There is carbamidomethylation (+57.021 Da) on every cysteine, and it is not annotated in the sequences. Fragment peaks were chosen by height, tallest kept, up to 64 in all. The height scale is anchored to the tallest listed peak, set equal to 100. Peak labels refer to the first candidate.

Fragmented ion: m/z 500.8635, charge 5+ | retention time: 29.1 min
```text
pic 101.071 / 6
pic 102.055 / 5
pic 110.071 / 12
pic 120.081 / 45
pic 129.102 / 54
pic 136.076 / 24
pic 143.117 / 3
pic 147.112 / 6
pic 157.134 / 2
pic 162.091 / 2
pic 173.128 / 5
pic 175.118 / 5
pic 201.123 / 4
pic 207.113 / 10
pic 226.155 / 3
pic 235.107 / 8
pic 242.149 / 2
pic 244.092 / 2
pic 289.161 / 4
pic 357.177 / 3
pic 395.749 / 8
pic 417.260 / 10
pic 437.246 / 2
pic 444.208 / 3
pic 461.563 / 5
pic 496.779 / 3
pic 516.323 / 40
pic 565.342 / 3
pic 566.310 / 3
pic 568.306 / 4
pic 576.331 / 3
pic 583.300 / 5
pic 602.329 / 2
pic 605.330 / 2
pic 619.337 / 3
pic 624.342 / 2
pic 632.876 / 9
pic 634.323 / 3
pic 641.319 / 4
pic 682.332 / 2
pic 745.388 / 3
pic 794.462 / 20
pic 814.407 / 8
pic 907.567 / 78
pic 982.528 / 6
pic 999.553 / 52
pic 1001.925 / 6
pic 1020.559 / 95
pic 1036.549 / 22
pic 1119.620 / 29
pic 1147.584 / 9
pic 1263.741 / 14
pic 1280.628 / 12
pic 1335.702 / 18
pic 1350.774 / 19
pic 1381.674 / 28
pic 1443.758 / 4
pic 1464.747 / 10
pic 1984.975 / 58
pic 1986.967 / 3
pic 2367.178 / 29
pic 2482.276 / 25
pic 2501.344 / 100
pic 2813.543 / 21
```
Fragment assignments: 102.055 [imm. E], 136.076 [imm. Y], 173.128 [VT-CO internal], 175.118 [y1], 201.123 [VT internal], 289.161 [y2], 417.260 [y3], 437.246 [y7(2+)], 516.323 [y4], 566.310 [b5-H2O], 583.300 [y9(2+)], 602.329 [b11-NH3(2+)], 682.332 [y11-H2O(2+)], 745.388 [y6], 794.462 [b7], 814.407 [b14(2+)], 1020.559 [b9], 1036.549 [y8], 1119.620 [b10], 1147.584 [y9-H2O], 1280.628 [y10], 1335.702 [b12], 1381.674 [y11], 1464.747 [b13], 1984.975 [b17]
Potential peptides:
  RSPSRPLPEVTDEYKNDVKNR: 0.99
Calculated mass: 2499.2830 Da | Error: -0.8 ppm | Intensity explained: 43% | Backbone bonds with an ion: 12 of 20 | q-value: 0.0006 | Source protein: Lupus La protein homolog (Ssb, P32067) | Species: Mus musculus | Measured neutral mass: 2499.281 Da

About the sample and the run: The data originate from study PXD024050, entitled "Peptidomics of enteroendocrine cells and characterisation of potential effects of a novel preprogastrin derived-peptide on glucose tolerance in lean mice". Taxonomy: Mus musculus. The proteins were cleaved with trypsin. Instrument of acquisition: Q Exactive.